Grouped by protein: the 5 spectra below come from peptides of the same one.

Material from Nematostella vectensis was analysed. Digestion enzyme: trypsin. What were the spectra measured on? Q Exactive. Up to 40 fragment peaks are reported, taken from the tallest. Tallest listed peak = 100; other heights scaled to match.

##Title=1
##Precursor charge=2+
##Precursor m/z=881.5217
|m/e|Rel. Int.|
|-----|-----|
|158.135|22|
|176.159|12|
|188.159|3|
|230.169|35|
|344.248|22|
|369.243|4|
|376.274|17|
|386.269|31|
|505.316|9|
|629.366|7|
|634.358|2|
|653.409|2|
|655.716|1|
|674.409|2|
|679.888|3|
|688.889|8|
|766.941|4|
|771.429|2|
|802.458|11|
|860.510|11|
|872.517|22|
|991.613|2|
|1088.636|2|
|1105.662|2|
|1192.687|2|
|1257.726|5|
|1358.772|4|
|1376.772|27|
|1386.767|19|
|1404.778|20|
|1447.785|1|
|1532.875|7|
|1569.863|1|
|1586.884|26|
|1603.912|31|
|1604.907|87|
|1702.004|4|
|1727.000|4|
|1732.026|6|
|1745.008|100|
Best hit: (tmt)-RPSSNK(tmt)EEK(tmt) (0.99)
What each peak is:
mz,ion
230.169,cleaved tag
386.269,b1
1376.772,y8
872.517,parent-H2O++
1386.767,b8
376.274,y1
505.316,y2
688.889,y8++
629.366,b7++
1257.726,b7
1358.772,y8-H2O
679.888,y8-H2O++
991.613,y4
771.429,b5
1192.687,y6
634.358,y3
1105.662,y5
1088.636,y5-NH3

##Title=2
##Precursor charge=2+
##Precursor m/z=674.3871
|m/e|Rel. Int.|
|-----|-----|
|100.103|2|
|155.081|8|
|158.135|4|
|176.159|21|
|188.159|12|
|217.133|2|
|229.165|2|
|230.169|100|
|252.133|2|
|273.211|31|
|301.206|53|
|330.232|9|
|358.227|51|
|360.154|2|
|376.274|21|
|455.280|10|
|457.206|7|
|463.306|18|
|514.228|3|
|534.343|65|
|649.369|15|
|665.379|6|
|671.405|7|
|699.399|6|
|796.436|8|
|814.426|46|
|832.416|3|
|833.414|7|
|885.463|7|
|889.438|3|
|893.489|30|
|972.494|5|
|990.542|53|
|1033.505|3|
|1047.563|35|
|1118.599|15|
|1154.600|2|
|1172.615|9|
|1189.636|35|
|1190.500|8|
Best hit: (tmt)-AGPPFDASK(tmt) (0.99)
What each peak is:
mz,ion
230.169,cleaved tag
534.343,y3
301.206,b1
990.542,y7
358.227,b2
814.426,b6
1047.563,y8
273.211,a1
893.489,y6
376.274,y1
463.306,y2
649.369,y4
455.280,b3
330.232,a2
155.081,internal-GP
796.436,y5
457.206,internal-PPFD
885.463,b7
671.405,a5
665.379,parent-H2O++
699.399,b5
972.494,b8
360.154,internal-PFD
252.133,internal-GPP

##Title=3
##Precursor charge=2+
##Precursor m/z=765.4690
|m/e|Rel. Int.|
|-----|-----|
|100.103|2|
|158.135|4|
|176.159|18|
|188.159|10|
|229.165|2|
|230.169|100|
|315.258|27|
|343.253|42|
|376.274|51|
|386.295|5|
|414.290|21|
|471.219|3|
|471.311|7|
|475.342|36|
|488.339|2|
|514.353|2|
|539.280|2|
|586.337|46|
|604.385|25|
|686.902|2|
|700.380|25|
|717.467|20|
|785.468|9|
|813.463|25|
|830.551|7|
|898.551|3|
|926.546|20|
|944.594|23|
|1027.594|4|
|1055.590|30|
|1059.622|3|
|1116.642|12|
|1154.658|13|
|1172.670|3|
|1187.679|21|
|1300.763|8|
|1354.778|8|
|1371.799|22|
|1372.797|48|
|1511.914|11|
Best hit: (tmt)-LAGDNLLEVK(tmt) (0.99)
What each peak is:
mz,ion
230.169,cleaved tag
376.274,y1
586.337,b4
343.253,b1
475.342,y2
1055.590,b8
315.258,a1
700.380,b5
813.463,b6
604.385,y3
944.594,y6
414.290,b2
1187.679,y9
717.467,y4
926.546,b7
1154.658,b9
1116.642,y8
785.468,a6
830.551,y5
471.311,b3
386.295,a2
1027.594,a8
898.551,a7
1059.622,y7

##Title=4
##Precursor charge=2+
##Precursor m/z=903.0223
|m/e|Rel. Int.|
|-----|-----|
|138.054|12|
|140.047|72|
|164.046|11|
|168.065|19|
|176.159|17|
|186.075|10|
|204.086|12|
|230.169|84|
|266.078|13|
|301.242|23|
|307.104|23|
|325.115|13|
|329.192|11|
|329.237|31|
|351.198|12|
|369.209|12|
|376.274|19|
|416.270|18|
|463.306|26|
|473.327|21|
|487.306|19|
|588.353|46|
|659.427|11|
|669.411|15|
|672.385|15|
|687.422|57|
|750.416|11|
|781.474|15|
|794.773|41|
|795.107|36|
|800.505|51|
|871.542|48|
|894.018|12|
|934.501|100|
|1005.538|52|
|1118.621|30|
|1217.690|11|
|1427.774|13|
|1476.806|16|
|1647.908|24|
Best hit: (tmt)-VSATVIAPSGTESK(tmt) (0.99)
What each peak is:
mz,ion
934.501,y7
230.169,cleaved tag
687.422,b5
1005.538,y8
800.505,b6
871.542,b7
588.353,b4
329.237,b1
1118.621,y9
463.306,y2
301.242,a1
487.306,b3
376.274,y1
416.270,b2
1476.806,y13
669.411,b5-H2O
894.018,parent-H2O++
369.209,internal-IAPS
659.427,a5
1217.690,y10
750.416,y5

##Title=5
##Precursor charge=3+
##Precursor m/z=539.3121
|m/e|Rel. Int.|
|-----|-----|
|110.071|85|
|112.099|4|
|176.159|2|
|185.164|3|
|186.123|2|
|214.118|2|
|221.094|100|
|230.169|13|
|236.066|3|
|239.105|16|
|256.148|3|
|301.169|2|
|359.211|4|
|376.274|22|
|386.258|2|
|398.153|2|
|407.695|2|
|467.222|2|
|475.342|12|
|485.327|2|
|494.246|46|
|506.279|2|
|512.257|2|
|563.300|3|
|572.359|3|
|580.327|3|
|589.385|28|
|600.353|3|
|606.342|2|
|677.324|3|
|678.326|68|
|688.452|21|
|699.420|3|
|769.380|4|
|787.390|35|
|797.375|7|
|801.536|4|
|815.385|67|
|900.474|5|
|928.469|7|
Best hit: (tmt)-EFGDHLVNVK(tmt) (0.99)
What each peak is:
mz,ion
110.071,H immonium
678.326,b4
815.385,b5
787.390,a5
589.385,y3
376.274,y1
688.452,y4
230.169,cleaved tag
475.342,y2
928.469,b6
797.375,b5-H2O
900.474,a6
801.536,y5
359.211,b1
572.359,y3-NH3
563.300,b3
506.279,b2
214.118,internal-VN
186.123,internal-VN-CO

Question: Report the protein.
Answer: Calponin-homology (CH) domain-containing protein (NEMVEDRAFT_v1g239614, A7RNL3).